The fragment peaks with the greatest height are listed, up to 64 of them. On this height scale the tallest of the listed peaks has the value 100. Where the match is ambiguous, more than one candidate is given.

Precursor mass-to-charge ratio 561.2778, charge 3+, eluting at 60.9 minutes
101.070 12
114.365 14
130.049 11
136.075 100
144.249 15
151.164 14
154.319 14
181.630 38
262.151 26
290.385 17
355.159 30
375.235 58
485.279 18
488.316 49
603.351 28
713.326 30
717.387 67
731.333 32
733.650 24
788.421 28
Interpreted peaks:
  101.070 a1
  136.075 immonium Y
  262.151 y2
  355.159 int(PEQ)
  375.235 y3
  488.316 y4
  603.351 y5
  713.326 b6-H2O
  717.387 y6
  731.333 b6
  788.421 y7
Candidate peptides: {"QFTPEQYANDLISR": 0.99}
Elemental formula: C74H112N20O25
Error: +0.5 ppm
Cleavages seen: 7 of 13
Neutral mass: 1680.812 Da

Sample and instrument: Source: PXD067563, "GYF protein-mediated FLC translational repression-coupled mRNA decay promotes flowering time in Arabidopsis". The sample under study is from Arabidopsis thaliana. The sample: material: seedlings; time: 1 week old; genotype: wild type; treatment: GFP-Trap pull-down; extract: GFP-Trap immunoprecipitate, on-bead digest. Proteolytic enzyme: trypsin. Acquisition details: instrument Orbitrap Eclipse, fragmentation HCD.